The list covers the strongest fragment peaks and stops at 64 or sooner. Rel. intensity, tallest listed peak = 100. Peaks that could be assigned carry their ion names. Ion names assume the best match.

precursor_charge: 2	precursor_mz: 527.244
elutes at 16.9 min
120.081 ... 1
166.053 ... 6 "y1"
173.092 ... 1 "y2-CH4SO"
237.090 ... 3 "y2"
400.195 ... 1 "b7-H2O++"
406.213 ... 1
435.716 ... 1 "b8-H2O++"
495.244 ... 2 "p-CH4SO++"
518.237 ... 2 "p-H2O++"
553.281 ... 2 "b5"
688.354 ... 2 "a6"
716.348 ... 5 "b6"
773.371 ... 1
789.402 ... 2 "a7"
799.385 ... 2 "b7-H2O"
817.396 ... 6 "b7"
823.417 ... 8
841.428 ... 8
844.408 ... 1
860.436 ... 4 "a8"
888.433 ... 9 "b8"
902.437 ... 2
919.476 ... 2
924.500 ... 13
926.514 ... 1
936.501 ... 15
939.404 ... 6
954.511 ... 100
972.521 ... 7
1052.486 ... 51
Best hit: RPNNAYTAM[Oxidation]
Certainty: strong, 90%
Calculated mass: 1052.4709 Da | Explained intensity: 18% | Bonds covered: 4 of 8 | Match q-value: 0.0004 | Protein: YTH domain-containing family protein 2 (YTHDF2, Q9Y5A9) | Position in protein: 43-51 | Species: Homo sapiens | Precursor neutral mass: 1052.473 Da | Order not shown by the fragments: R1-A5

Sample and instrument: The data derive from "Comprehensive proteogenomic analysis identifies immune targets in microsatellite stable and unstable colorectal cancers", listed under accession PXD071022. Taxonomy: Homo sapiens. Sample details: material: primary tumor tissue (colon); clinical group: colorectal adenocarcinoma; extract: HLA class I peptides (W6/32 immunoprecipitation). Undigested sample; no protease applied. These spectra were measured on Orbitrap Ascend.